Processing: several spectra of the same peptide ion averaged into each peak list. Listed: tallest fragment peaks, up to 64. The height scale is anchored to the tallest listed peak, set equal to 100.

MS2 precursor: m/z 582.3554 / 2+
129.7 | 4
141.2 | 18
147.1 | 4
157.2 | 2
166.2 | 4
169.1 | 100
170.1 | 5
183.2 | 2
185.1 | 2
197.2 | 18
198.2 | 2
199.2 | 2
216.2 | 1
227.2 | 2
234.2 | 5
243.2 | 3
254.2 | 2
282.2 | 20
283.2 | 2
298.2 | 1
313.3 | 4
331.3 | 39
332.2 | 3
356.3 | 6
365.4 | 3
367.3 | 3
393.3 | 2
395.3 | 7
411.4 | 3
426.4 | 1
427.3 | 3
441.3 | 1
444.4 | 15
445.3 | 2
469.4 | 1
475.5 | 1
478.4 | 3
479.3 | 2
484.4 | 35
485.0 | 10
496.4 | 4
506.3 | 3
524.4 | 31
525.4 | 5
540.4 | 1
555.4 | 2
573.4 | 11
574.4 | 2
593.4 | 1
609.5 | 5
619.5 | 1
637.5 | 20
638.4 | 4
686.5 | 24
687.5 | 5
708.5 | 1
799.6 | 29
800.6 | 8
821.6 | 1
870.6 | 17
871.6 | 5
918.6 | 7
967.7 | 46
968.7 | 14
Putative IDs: {"PVPAILEIPSK": "secure, 99%"}
Elemental formula: C55H94N12O15
Theoretical neutral mass: 1162.6962 Da
Intensity explained: 64%
Peak assignments:
129.7 | 4 ?
141.2 | 18 ?
147.1 | 4 y1
157.2 | 2 ?
166.2 | 4 ?
169.1 | 100 a2
170.1 | 5 ?
183.2 | 2 ?
185.1 | 2 ?
197.2 | 18 b2
198.2 | 2 ?
199.2 | 2 ?
216.2 | 1 ?
227.2 | 2 ?
234.2 | 5 y2
243.2 | 3 ?
254.2 | 2 ?
282.2 | 20 ?
283.2 | 2 ?
298.2 | 1 ?
313.3 | 4 y3-H2O
331.3 | 39 y3
332.2 | 3 ?
356.3 | 6 ?
365.4 | 3 b4
367.3 | 3 ?
393.3 | 2 ?
395.3 | 7 ?
411.4 | 3 ?
426.4 | 1 ?
427.3 | 3 y4-NH3
441.3 | 1 ?
444.4 | 15 y4
445.3 | 2 y4 iso1
469.4 | 1 ?
475.5 | 1 ?
478.4 | 3 b5
479.3 | 2 ?
484.4 | 35 y9 2+
485.0 | 10 ?
496.4 | 4 ?
506.3 | 3 ?
524.4 | 31 ?
525.4 | 5 ?
540.4 | 1 ?
555.4 | 2 ?
573.4 | 11 ?
574.4 | 2 ?
593.4 | 1 ?
609.5 | 5 ?
619.5 | 1 ?
637.5 | 20 ?
638.4 | 4 ?
686.5 | 24 y6
687.5 | 5 y6 iso1
708.5 | 1 ?
799.6 | 29 y7
800.6 | 8 y7 iso1
821.6 | 1 ?
870.6 | 17 y8
871.6 | 5 y8 iso1
918.6 | 7 ?
967.7 | 46 y9
968.7 | 14 y9 iso1

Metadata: Source species: Zea mays. Fragmentation | HCD. Fragment masses are of low resolution, good to about 0.5 m/z.